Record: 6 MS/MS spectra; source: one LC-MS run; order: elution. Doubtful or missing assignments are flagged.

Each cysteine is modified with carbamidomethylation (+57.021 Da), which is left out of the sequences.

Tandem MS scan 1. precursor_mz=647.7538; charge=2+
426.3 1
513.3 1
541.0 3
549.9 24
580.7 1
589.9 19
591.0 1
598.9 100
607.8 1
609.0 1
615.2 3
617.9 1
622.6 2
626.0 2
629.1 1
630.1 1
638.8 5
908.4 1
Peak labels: b4-H3PO4 = 426.3, b5-H3PO4 = 513.3, precursor-H3PO4++ = 598.9, precursor-H2O++ = 638.8, b8-H3PO4 = 908.4
Hits:
* RSIS(ph)SPS(ph)MNR 0.25
* RS(ph)ISSPS(ph)MNR 0.20
* RSISS(ph)PS(ph)MNR 0.20
* RSIS(ph)S(ph)PSMNR 0.15
These differ only in where the modification sits.

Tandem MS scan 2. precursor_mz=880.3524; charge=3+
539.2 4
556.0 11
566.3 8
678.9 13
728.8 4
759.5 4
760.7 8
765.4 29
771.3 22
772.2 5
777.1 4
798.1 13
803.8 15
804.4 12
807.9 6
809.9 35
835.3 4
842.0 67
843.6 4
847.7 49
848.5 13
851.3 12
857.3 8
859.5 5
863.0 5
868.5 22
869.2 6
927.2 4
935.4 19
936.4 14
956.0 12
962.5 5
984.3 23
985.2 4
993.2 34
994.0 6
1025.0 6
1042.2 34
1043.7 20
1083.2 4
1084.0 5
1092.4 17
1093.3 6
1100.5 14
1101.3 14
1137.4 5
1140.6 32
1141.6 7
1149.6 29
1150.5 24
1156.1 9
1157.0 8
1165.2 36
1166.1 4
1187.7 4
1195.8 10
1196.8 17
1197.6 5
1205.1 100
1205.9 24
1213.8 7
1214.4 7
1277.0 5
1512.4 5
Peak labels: y10++ = 556.0, y5 = 566.3, y12++ = 678.9, y19+++ = 728.8, b13++ = 765.4, y14++ = 807.9, y21+++ = 809.9, precursor-H3PO4+++ = 847.7, y17-H3PO4++ = 935.4, y16++ = 956.0, y17++ = 984.3, y18-H3PO4++ = 993.2, y18++ = 1042.2, y19-H3PO4++ = 1043.7, y19++ or y10-H2O = 1092.4, y20-H3PO4++ = 1100.5, b10-NH3 = 1137.4, y20-H2O++ = 1140.6, y20++ = 1149.6, y21-H3PO4++ = 1165.2, b21++ = 1196.8, y21-H2O++ = 1205.1
Hits:
* VIENTDGS(ph)EEEMDARDSDFNGTK 0.95
Modified residues: phosphorylation on S8
Calculated mass: 2638.0378 Da
Matched intensity: 56%

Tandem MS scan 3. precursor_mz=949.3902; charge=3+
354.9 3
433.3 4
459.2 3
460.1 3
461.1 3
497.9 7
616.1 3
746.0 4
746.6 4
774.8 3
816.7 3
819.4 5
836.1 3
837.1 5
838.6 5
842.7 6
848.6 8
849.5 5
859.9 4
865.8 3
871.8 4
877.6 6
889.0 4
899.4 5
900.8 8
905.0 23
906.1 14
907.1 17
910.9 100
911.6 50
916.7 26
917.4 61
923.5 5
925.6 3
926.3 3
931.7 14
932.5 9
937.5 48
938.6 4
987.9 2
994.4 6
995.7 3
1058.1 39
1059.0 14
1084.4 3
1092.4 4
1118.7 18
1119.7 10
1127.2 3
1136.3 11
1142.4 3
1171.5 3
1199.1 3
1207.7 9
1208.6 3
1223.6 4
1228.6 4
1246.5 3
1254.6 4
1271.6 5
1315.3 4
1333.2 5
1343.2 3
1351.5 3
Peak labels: y4 = 433.3, b5-H2O = 460.1, y21+++ = 848.6, precursor-H3PO4+++ = 916.7, y8 = 994.4, y17++ = 1058.1, y19-H3PO4++ = 1136.3, b20++ = 1207.7, y20++ = 1228.6
Hits:
* (ac)-SSSSSSS(ph)PKEETYEEDREFESQAK 0.75
* (ac)-SSSSSS(ph)SPKEETYEEDREFESQAK 0.05
These differ only in where the modification sits.

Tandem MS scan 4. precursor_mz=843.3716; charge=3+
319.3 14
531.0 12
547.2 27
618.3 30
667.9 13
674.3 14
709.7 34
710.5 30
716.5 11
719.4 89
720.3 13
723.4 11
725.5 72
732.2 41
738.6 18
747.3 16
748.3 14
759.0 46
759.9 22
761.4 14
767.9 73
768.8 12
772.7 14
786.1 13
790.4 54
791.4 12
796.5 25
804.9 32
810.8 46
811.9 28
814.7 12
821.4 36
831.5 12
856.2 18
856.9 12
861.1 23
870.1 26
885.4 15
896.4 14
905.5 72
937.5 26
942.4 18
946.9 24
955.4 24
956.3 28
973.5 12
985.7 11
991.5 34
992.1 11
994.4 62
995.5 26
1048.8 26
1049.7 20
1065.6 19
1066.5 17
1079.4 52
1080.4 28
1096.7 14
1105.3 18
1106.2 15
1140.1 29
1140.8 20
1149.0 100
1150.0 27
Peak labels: y3 = 319.3, y5 = 547.2, y6 = 618.3, b13++ or y14-H2O++ = 667.9, y7 = 719.4, y7 isotope = 720.3, b14-H2O++ = 723.4, y15++ = 725.5, b14++ = 732.2, b16-H3PO4++ = 747.3, b15++ = 767.9, y8 = 790.4, y8 isotope = 791.4, b16++ = 796.5, precursor-H3PO4+++ = 810.8, b17-H3PO4++ = 821.4, b17++ = 870.1, b18-H2O++ = 896.4, b18++ = 905.5, y9 = 937.5, b20-H3PO4++ = 942.4, b19-H2O++ = 946.9, b20++ = 991.5, y10 = 994.4, y10 isotope = 995.5, y11 = 1065.6, b10 = 1079.4, b10 isotope = 1080.4, b23-H2O++ = 1140.1, b23++ = 1149.0
Hits:
* GPGERS(ph)SQEAPSAEAGFATADLSGR 0.55
* GPGERSS(ph)QEAPSAEAGFATADLSGR 0.45
These differ only in where the modification sits.

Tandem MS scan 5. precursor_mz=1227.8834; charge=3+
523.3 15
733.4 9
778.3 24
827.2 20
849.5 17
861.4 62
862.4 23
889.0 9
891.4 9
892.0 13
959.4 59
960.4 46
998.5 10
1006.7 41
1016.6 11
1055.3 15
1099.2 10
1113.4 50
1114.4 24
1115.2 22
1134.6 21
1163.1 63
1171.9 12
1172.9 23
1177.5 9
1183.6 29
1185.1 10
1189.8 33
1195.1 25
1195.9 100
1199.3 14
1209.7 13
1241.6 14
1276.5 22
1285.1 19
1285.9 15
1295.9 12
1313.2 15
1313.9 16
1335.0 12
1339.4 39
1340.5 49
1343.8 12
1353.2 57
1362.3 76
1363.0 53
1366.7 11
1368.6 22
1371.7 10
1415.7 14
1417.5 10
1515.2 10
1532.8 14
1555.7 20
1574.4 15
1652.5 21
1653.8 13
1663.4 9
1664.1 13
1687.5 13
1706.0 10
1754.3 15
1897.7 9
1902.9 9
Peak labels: b5-H3PO4 = 523.3, b7-H3PO4 = 733.4, y7 = 849.5, b8-H3PO4 = 861.4, b8-H3PO4 isotope = 862.4, y15++ = 891.4, b8 = 959.4, b8 isotope = 960.4, y17++ = 1006.7, y8 = 1016.6, y9 = 1113.4, y9 isotope = 1114.4, b21-H2O++ = 1163.1, b21++ or b22-H3PO4++ = 1171.9, precursor-H3PO4+++ = 1195.1, y11-H3PO4 = 1241.6, b23++ = 1285.1, y23++ = 1313.9, y11 = 1339.4, y24-H2O++ = 1353.2, y24++ = 1362.3, b12 = 1415.7, y13 = 1555.7, y14 = 1652.5, y29++ = 1663.4, b31++ = 1754.3
Hits:
* SRIPS(ph)PLQPETEGTPDDEPSEPEPS(ph)PSTLIYR 0.75
* S(ph)RIPSPLQPETEGTPDDEPSEPEPS(ph)PSTLIYR 0.10
* SRIPS(ph)PLQPETEGTPDDEPSEPEPSPS(ph)TLIYR 0.05
These differ only in where the modification sits.

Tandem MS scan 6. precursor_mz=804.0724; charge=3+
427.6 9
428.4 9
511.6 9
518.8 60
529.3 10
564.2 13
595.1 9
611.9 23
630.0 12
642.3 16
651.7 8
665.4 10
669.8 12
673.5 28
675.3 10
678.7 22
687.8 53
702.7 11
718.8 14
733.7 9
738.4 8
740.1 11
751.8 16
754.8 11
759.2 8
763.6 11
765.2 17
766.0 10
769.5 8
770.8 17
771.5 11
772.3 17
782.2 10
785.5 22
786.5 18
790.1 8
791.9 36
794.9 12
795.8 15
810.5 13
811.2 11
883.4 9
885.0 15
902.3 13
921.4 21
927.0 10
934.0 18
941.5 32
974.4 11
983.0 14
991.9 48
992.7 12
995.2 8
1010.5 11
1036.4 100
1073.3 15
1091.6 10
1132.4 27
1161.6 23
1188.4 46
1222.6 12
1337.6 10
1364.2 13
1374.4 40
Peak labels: y10++ = 518.8, y5 = 529.3, y11++ = 611.9, y6 = 642.3, b11-H2O++ = 678.7, b11++ = 687.8, y13++ = 718.8, b13-H3PO4++ = 751.8, precursor-H3PO4+++ = 771.5, b13-H2O++ or y14-NH3++ = 791.9, y8 = 810.5, b15++ = 885.0, y9-H2O = 921.4, b16++ = 941.5, b8 = 974.4, b17-H2O++ = 983.0, b17++ = 991.9, y10 = 1036.4, b9 = 1073.3, b20++ = 1132.4, b10 = 1188.4, y11 = 1222.6, y12 = 1337.6, b11 = 1374.4
Hits:
* RSSIS(ph)TVYVDWPEPALTPAIK 0.30
* RSS(ph)ISTVYVDWPEPALTPAIK 0.20
* RS(ph)SISTVYVDWPEPALTPAIK 0.20
* RSSIST(ph)VYVDWPEPALTPAIK 0.15
These differ only in where the modification sits.

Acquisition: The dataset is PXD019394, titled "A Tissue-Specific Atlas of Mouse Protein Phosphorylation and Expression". Material from Mus musculus was analysed. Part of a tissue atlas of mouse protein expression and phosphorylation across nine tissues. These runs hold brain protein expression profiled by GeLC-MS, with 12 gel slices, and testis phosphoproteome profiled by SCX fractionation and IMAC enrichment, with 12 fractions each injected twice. Conditions of this sample: run type: fraction series; material: testis; extract: phosphopeptides, SCX-IMAC enrichment; fraction: 7. Digestion protease: trypsin. Precursors were fragmented using CID; instrument: LTQ Orbitrap. Fragment tolerance: 0.5 m/z.